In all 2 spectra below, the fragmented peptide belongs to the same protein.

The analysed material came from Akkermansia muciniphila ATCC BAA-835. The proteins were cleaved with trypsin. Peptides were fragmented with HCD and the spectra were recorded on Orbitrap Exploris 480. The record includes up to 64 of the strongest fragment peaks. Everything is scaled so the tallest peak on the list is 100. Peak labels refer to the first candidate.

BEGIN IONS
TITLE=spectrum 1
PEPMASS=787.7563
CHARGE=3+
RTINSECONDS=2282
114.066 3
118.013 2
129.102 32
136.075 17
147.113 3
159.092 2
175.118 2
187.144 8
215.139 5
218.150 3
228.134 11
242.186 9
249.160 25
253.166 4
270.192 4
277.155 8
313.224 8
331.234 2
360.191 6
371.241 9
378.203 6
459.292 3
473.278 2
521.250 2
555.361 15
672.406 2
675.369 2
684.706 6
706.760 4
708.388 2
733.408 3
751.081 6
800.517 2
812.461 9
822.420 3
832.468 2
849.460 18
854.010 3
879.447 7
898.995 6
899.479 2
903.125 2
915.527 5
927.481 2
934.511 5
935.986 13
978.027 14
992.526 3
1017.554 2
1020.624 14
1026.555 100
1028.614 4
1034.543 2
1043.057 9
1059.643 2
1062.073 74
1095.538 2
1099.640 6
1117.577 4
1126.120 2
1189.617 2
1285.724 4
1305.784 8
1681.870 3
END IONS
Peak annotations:
ion	m/z
y1 +K	147.113
y2 +A	218.150
y3 +L	331.234
y5 +GA	459.292
y7 +NV	672.406
y9 +DK	915.527
y10 +I	1028.614
y11 +A	1099.640
y12 +W	1285.724
y15^2 +DNE	822.420
y16^2 +N	879.447
y17^2 +L	935.986
y18^2 +I	992.526
y19^2 +T	1043.057
b2 +YI	277.155
b3 +T	378.203
y1-H2O	129.102
y3-H2O	313.224
y17-NH3^2	927.481
y19-NH3^2	1034.543
b3-H2O	360.191
b4-H2O	473.278
a2	249.160
int(VGA)	228.134
immonium Y	136.075
immonium W	159.092
Peptide call: YITILNDNEWAIDKNVGALAK, secure
Probable second peptide in the scan: LRPVLAIAADLPLGR [z=2] - y1 175.118, b2 270.192, y5 555.361, y8 812.461, b10 1020.624, y13 1305.784

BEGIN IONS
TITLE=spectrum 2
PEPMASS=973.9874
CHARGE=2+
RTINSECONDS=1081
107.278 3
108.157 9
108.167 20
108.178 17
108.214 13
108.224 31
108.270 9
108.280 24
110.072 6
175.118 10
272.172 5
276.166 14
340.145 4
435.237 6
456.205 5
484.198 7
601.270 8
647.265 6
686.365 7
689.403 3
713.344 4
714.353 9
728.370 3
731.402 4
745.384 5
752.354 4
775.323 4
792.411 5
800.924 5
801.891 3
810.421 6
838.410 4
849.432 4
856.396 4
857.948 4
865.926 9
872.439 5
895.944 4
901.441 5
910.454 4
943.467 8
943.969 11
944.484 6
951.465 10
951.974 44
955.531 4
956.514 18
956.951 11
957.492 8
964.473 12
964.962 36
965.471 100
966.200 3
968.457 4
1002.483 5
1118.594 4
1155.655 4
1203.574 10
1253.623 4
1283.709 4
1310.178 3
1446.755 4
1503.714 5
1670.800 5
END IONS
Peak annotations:
ion	m/z
y1 +R	175.118
y2 +P	272.172
y3 +Y	435.237
y13^2	800.924
y14^2 +N	857.948
b4	484.198
b5 +Y	647.265
b6 +Q	775.323
b14^2	838.410
y12-NH3	1446.755
y13-NH3^2	792.411
y14-NH3^2	849.432
a4	456.205
parent-NH3^2	965.471
immonium H	110.072
Peptide call: TMNHYQNGPTVIRYPR, secure

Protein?
1-deoxy-D-xylulose-5-phosphate synthase (dxs, B2UMV1).

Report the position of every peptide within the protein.
YITILNDNEWAIDKNVGALAK (175-195), TMNHYQNGPTVIRYPR (464-479).

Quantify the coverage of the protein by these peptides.
Sequence coverage: 37/628 residues, 6%.